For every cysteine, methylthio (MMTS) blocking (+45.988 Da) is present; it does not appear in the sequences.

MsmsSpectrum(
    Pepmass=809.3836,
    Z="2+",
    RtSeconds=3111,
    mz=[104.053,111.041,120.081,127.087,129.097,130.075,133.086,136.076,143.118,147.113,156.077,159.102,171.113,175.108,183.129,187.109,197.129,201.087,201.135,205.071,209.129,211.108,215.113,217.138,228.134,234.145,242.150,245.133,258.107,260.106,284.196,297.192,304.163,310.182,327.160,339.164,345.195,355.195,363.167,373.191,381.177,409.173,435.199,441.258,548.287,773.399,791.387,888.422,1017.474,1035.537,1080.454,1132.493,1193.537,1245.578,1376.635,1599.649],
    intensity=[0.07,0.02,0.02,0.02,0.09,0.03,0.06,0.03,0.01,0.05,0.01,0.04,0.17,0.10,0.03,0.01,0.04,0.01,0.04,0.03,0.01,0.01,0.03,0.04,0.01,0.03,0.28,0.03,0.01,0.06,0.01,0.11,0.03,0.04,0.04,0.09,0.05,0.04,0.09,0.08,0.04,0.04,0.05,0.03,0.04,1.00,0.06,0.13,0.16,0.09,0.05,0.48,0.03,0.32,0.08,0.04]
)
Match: LGAMLDEDPQLMER, high
Elemental formula: C67H112N18O24S2; Calculated monoisotopic mass: 1616.7538 Da; Intensity explained: 65%; Cleavages seen: 10 of 13; Source protein: Phragmoplastin DRP1C (DRP1C, Q8LF21); Residues: 577-590; Species: Arabidopsis thaliana; Neutral mass: 1616.753 Da; Stretches of unproven order: L1-G2, P9-Q10, E13-R14
Annotation: 304.163 [y2]; 435.199 [y3]; 548.287 [y4]; 773.399 [y6]; 888.422 [y7]; 1017.474 [y8]; 1132.493 [y9]; 1245.578 [y10]; 171.113 [b2]; 242.150 [b3]; 373.191 [b4]; 143.118 [a2]; 345.195 [a4]; 217.138 [ML-CO internal]; 245.133 [ML internal]; 260.106 [GAM internal]; 104.053 [imm(M)]

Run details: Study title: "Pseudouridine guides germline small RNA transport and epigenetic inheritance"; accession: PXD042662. Sample source (organism): Arabidopsis thaliana. Recorded for this sample: extract: anti-GFP immunoprecipitation. Digestion was done with trypsin. Measured on Orbitrap Exploris 480.